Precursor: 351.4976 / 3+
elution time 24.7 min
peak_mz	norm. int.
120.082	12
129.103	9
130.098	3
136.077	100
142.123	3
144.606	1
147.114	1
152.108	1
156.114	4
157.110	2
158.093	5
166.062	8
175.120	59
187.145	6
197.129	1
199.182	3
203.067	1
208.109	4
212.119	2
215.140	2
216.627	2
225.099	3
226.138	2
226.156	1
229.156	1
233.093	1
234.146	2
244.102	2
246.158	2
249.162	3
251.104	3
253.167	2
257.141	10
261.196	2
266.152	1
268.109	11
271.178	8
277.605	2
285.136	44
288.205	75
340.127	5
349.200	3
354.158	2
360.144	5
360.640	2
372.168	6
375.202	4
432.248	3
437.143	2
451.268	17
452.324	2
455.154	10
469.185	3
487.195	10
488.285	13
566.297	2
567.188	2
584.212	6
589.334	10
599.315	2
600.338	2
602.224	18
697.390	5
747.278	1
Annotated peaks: 175.120 [y(1)]; 288.205 [y(2)]; 144.606 [y(2)(2+)]; 451.268 [y(3)]; 226.138 [y(3)(2+)]; 566.297 [y(4)]; 285.136 [b(2)]; 372.168 [b(3)]; 487.195 [b(4)]; 244.102 [b(4)(2+)]; 602.224 [b(5)]; 157.110 [y(1)-H2O]; 158.093 [y(1)-NH3]; 271.178 [y(2)-NH3]; 354.158 [b(3)-H2O]; 469.185 [b(4)-H2O]; 584.212 [b(5)-H2O]; 747.278 [b(6)-H2O]; 257.141 [a(2)]; 203.067 [internal SD]; 225.099 [internal HS]; 340.127 [internal HSD]; 455.154 [internal HSDD]; 120.082 [immonium F]; 136.077 [immonium Y]
Leading candidate: FHSDDYIR [almost certain]
Modifications: none
Elemental formula: C47H65N13O15
Theoretical neutral mass: 1051.4723 Da
Explained intensity: 75%
Neutral mass: 1051.471 Da

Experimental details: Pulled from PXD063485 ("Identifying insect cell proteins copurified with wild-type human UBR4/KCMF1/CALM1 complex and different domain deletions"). The sample originates from Trichoplusia ni. Experimental condition: strain: High Five cells; material: purified recombinant human UBR4/KCMF1/CALM1 complex with copurified insect proteins; extract: HisTrap affinity and size-exclusion purification. Enzyme used for proteolysis: trypsin. The spectra come from Orbitrap Exploris 480, and fragmentation was by HCD.